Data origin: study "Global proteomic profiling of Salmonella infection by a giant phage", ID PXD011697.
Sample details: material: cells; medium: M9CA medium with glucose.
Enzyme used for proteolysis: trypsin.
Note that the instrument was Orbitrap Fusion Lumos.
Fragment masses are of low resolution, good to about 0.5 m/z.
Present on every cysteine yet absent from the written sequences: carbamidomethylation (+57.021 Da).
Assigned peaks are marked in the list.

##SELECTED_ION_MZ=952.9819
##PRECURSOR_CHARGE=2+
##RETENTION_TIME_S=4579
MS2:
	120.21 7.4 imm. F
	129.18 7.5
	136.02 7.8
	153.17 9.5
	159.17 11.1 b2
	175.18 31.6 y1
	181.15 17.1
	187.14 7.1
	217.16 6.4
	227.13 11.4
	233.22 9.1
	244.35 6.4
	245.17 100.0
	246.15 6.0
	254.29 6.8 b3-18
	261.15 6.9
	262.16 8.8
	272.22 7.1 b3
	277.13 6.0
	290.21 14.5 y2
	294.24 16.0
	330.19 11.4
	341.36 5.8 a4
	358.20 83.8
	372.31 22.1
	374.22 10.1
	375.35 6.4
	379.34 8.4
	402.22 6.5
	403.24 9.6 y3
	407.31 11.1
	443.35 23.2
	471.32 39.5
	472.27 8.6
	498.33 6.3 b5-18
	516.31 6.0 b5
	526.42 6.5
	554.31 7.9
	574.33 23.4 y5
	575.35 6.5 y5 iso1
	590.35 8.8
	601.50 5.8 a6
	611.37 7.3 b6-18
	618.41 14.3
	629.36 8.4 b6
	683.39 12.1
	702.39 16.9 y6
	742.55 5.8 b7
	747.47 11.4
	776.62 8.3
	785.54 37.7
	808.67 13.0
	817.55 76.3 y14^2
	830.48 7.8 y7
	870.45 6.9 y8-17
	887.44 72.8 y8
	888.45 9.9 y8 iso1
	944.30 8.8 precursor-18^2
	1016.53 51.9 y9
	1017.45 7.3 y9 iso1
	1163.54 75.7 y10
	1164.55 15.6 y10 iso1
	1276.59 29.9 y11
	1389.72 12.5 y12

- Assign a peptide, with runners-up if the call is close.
  SAIPM[+15.9949]LLFEGQQGNIDR
P(correct): 99%